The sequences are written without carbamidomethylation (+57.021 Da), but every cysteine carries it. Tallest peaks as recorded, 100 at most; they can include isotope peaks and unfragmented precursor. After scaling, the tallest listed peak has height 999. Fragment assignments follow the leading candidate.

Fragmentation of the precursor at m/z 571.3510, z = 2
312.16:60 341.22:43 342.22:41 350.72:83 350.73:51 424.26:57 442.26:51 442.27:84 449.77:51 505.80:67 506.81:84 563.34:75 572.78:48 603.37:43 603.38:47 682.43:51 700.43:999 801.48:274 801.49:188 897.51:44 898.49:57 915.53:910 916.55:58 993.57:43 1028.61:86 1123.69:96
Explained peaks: 341.22: b3, 350.72: y6²⁺, 424.26: b4-H2O, 442.27: b4, 505.80: y9-H2O²⁺, 603.38: y5, 700.43: y6, 801.48: y7, 897.51: y8-H2O, 898.49: y8-NH3, 915.53: y8, 1028.61: y9
Proposed peptides:
* ILNTPTLTIR	very high, 99%
Formula: C51H92N14O15
Precursor error: +0.7 ppm
Bond coverage: 5 of 9
From protein: Tail fiber protein (A0A6M4BD05)
Protein positions: 8-17
Cleavage: one end was not made by the enzyme
Order taken from the database: T6-R10

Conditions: The digesting enzyme was trypsin. The data come from timsTOF HT.